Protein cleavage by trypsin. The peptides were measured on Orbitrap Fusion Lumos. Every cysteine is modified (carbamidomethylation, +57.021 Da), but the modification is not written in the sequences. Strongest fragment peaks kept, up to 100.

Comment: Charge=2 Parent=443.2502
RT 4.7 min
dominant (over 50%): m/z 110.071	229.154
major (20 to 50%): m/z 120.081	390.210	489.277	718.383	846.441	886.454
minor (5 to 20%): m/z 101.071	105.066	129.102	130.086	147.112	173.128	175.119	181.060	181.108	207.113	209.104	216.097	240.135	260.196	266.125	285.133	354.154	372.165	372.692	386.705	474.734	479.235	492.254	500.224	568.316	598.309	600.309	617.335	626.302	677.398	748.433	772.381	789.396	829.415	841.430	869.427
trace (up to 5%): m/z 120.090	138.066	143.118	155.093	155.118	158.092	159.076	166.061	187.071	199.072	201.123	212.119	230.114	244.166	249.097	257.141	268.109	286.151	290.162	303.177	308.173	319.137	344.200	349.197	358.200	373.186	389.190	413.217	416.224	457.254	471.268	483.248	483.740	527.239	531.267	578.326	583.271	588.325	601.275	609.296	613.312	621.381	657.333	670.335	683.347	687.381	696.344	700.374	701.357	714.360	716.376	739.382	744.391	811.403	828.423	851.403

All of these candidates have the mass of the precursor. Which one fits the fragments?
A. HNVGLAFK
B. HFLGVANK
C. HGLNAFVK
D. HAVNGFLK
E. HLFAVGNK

Choice D, HAVNGFLK.

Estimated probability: 99%
Annotation:
m/z 110.071: immonium H
m/z 120.081: immonium F
m/z 129.102: y(1)-18
m/z 479.235: b(5)
m/z 147.112: y(1)
m/z 209.104: b(2)
m/z 130.086: y(1)-17
m/z 626.302: b(6)
m/z 748.433: y(7)
m/z 598.309: a(6)
m/z 181.108: a(2)
m/z 260.196: y(2)
m/z 677.398: y(6)
m/z 290.162: b(3)-18
m/z 308.173: b(3)
m/z 319.137: int NGF
m/z 739.382: b(7)
m/z 578.326: y(5)